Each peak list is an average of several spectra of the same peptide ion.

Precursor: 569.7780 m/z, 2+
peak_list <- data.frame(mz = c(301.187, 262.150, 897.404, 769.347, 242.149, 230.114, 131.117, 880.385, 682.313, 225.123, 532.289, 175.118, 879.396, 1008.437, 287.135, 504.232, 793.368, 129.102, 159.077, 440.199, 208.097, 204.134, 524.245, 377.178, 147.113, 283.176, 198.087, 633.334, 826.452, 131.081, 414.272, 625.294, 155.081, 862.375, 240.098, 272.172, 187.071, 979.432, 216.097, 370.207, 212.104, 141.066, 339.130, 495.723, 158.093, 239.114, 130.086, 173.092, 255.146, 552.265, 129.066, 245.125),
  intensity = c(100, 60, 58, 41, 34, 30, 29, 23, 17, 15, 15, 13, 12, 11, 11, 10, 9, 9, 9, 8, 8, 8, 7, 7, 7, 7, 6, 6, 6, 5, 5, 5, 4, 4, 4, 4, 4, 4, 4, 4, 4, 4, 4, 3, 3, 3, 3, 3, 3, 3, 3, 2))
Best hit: LQQSGTFDSR, probability 99%
Backbone bonds with an ion: 8 of 9 | Protein: Large ribosomal subunit assembly factor BipA (bipA, P0DTT0) | Species: Escherichia coli
Identified fragments: 131.081 [int. GT-CO], 141.066 [int. GT-H2O], 158.093 [y(1)-NH3], 159.077 [int. GT], 175.118 [y(1)], 198.087 [int. QS-H2O], 216.097 [int. QS], 225.123 [b(2)-NH3], 242.149 [b(2)], 245.125 [y(2)-NH3], 262.150 [y(2)], 370.207 [b(3)], 377.178 [y(3)], 504.232 [y(9)-H2O++], 524.245 [y(4)], 625.294 [y(5)], 682.313 [y(6)], 769.347 [y(7)], 879.396 [y(8)-H2O], 880.385 [y(8)-NH3], 897.404 [y(8)], 1008.437 [y(9)-NH3]

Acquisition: Organism(s): Escherichia coli. Fragmentation was done with HCD.